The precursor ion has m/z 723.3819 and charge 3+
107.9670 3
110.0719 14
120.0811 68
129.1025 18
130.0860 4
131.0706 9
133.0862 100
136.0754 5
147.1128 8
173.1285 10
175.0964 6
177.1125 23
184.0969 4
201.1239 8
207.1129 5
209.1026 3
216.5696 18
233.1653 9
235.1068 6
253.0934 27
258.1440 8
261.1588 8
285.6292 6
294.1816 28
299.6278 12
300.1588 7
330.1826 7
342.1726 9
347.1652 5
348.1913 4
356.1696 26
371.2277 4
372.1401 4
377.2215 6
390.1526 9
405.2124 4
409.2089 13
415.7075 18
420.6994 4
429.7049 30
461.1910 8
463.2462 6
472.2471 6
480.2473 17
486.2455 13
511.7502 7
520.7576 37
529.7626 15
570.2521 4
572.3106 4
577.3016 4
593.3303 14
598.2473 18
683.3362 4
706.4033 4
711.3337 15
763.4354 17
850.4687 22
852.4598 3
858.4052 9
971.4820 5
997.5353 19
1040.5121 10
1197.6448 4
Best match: DHHAHLFLSIFSGILADFK
Conf.: 99%
Modified residues: none
Molecular formula: C103H150N26O26
Precursor error: +1.1 ppm
Intensity explained: 71%
Measured neutral mass: 2167.124 Da
Order not shown by the fragments: D1-H2, G13-I14
Peak assignments: {"120.0811": "imm. F", "520.7576": "b9-H2O++", "429.7049": "b7++", "294.1816": "y2", "253.0934": "b2", "356.1696": "b6++", "850.4687": "y8", "997.5353": "y9", "598.2473": "b5", "129.1025": "y1-H2O", "763.4354": "y7", "480.2473": "y4", "529.7626": "b9++", "711.3337": "b6", "593.3303": "y5", "110.0719": "imm. H", "409.2089": "y3", "486.2455": "b8++", "299.6278": "b5++", "173.1285": "internal LS-CO", "1040.5121": "b9-H2O", "233.1653": "internal LF-CO", "858.4052": "b7", "390.1526": "b3", "258.1440": "internal SGI", "147.1128": "y1", "461.1910": "b4", "261.1588": "internal LF", "201.1239": "internal LS", "330.1826": "internal FLS-H2O", "235.1068": "internal FS", "207.1129": "internal FS-CO", "971.4820": "b8", "347.1652": "b6-H2O++", "1197.6448": "y11", "420.6994": "b7-H2O++", "130.0860": "y1-NH3", "405.2124": "internal IFSG", "371.2277": "internal SGIL", "570.2521": "a5", "348.1913": "internal FLS", "372.1401": "b3-H2O", "683.3362": "a6", "577.3016": "b10-H2O++", "209.1026": "internal HA"}

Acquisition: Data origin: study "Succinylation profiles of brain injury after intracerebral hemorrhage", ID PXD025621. Sample origin: Mus musculus. Experimental condition: strain: C57BL/6; material: brain tissue; treatment: sham (saline injection); time: 3 days after surgery; extract: succinyllysine-enriched peptides. Digest: trypsin. Run on Q Exactive HF, fragmented with HCD.